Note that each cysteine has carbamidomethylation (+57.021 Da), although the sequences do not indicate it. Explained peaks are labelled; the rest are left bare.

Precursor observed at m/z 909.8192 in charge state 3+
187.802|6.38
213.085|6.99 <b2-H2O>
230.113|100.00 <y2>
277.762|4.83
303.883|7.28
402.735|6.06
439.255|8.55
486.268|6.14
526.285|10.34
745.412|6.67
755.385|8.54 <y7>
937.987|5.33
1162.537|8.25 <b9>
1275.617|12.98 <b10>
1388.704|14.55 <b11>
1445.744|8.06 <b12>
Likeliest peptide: ETWNIDKQFLLGPAFLVSPVLEPN
Chance of being right: 90%
Monoisotopic mass: 2726.4320 Da
Precursor error: +1.4 ppm
Intensity explained: 72%
Bonds covered: 6 of 23
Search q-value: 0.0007
From protein: Sucrase-isomaltase, intestinal (Mgam, A0A571BF69)
Neutral mass: 2726.436 Da
Peptide ends: one end was not made by the enzyme

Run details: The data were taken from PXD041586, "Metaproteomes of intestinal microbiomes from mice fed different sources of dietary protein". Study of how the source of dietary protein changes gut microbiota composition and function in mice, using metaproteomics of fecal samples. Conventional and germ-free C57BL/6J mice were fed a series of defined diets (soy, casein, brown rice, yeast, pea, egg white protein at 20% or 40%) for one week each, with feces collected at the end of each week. The sample: strain: C57BL/6J; material: feces; treatment: 20% casein protein diet. Proteins were digested with trypsin. Instrument: Q Exactive HF (fragmentation by HCD).